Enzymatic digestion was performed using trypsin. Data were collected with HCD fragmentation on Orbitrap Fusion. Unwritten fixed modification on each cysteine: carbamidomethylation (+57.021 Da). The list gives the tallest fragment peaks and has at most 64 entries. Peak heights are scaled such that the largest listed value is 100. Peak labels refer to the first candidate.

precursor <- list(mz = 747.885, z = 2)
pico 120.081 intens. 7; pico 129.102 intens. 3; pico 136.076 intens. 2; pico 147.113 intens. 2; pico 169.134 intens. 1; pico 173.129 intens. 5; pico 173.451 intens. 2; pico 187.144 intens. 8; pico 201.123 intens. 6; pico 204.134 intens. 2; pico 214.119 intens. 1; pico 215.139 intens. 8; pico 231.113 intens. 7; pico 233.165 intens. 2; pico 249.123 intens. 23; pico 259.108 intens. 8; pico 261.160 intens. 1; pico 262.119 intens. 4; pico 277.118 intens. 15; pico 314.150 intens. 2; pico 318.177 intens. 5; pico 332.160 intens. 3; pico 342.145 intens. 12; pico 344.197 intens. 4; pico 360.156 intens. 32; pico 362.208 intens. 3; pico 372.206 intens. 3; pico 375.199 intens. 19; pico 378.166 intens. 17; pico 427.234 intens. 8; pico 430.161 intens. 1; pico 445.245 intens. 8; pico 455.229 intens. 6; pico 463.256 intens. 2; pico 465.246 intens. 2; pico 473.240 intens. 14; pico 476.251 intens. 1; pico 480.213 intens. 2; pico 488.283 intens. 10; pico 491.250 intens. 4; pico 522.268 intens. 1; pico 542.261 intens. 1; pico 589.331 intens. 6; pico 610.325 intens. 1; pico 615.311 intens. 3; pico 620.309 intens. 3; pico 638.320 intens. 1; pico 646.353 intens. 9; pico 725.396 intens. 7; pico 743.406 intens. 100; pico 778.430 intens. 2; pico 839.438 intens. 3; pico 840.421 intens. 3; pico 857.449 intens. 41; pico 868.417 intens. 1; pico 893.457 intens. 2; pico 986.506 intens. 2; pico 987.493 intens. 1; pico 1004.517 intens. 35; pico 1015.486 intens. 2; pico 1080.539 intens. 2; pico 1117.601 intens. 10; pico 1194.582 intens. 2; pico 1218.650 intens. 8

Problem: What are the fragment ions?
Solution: 147.11 -> y1 | 204.13 -> y2 | 318.18 -> y4 | 375.20 -> y5 | 488.28 -> y6 | 589.33 -> y7 | 646.35 -> y8 | 743.41 -> y9 | 372.21 -> y9^2 | 857.45 -> y10 | 1004.52 -> y11 | 1117.60 -> y12 | 1218.65 -> y13 | 277.12 -> b2 | 378.17 -> b3 | 491.25 -> b4 | 638.32 -> b5 | 129.10 -> y1-H2O | 725.40 -> y9-H2O | 839.44 -> y10-H2O | 840.42 -> y10-NH3 | 986.51 -> y11-H2O | 987.49 -> y11-NH3 | 259.11 -> b2-H2O | 360.16 -> b3-H2O | 473.24 -> b4-H2O | 620.31 -> b5-H2O | 249.12 -> a2 | 463.26 -> a4 | 610.33 -> a5 | 187.14 -> int. TL-CO | 215.14 -> int. TL | 233.17 -> int. LF-CO | 261.16 -> int. LF | 262.12 -> int. FN | 344.20 -> int. FTL-H2O | 362.21 -> int. FTL | 476.25 -> int. TLFN | 120.08 -> Imm-F

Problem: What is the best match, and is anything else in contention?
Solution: EFTLFNPGTLGGGGK
Probability: 0.99

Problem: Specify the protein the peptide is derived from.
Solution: Acyl-[acyl-carrier-protein]--UDP-N-acetylglucosamine O-acyltransferase (lpxA, A0AA86DX29, Sulfurospirillum multivorans), residues 90 to 104.

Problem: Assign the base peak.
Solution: At m/z 743.406 the ion is y9, which denotes the last 9 residues (PGTLGGGGK), charge 1+.

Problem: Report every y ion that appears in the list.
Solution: y1, y2, y4, y5, y6, y7, y8, y9, y10, y11, y12 and y13.